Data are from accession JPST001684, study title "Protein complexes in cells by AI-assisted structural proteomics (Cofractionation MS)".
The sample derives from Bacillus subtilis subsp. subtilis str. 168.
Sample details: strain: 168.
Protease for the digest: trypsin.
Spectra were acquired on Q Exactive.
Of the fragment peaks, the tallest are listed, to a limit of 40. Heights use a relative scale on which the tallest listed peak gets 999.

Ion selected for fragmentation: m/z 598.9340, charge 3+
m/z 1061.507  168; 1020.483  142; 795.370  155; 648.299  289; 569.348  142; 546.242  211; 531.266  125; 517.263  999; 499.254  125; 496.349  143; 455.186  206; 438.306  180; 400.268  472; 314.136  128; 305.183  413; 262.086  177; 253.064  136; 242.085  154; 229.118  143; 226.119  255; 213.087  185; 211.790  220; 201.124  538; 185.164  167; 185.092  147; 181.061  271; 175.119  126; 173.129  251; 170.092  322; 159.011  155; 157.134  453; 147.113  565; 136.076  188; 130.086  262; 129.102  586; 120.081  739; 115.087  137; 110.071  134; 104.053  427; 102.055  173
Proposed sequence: VTTEDPQNDFMPDTGK
Confidence: 0.90
Mods: none | Elemental formula: C75H115N19O30S | Monoisotopic mass: 1793.7778 Da | Mass error: +1.3 ppm | Share of listed intensity explained: 62% | Bonds covered: 7 of 15 | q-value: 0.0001 | Protein match: Pyruvate carboxylase (pyc, Q9KWU4) | Protein positions: 349-364
Fragment annotation: y5 at 517.263 | imm(F) at 120.081 | y1-H2O at 129.102 | y1 at 147.113 | b2 at 201.124 | imm(M) at 104.053 | y3 at 305.183 | y6 at 648.299 | y1-NH3 at 130.086 | int PQ at 226.119 | a2 at 173.129 | b5 at 546.242 | int DPQN at 455.186 | int DP at 213.087 | imm(E) at 102.055 | y7 at 795.370 | int DP-CO at 185.092 | int PDT at 314.136 | y5-H2O at 499.254